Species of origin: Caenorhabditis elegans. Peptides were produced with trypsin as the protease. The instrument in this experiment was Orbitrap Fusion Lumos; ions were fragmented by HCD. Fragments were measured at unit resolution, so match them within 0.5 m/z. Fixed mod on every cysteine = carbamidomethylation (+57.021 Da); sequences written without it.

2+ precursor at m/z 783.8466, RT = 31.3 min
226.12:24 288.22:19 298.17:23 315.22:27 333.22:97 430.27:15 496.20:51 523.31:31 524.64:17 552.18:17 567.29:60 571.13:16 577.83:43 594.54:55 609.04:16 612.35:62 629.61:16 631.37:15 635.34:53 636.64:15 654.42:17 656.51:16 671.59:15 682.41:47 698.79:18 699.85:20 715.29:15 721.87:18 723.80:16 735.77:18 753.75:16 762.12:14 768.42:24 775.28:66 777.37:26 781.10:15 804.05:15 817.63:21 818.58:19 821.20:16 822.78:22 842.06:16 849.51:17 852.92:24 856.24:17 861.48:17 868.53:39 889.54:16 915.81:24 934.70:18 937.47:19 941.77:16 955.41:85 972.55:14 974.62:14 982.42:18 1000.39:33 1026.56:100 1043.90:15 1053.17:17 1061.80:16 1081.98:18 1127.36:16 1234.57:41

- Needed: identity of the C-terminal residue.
  K, that is, lysine.

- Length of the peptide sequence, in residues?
  13 amino acid residues.

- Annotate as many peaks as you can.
  y2 +WK: 333.22
y3 +Y: 496.20
y4 +A: 567.29
y5 +D: 682.41
y6 +W: 868.53
y7 +S: 955.41
y8 +A: 1026.56
y9²⁺ +K: 577.83
y10²⁺ +D: 635.34
b3 +[Gln->pyro-Glu]-QAD: 298.17
b6 +DKA: 612.35
b9 +SWD: 1000.39
b11 +AY: 1234.57
y2-H2O: 315.22
y7-H2O: 937.47
b5-H2O: 523.31
b9-H2O: 982.42
prec-H2O²⁺: 775.28

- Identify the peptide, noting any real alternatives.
  - [Gln->pyro-Glu]-QADDKASWDAYWK (0.99)

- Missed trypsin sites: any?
  1 missed, following K5.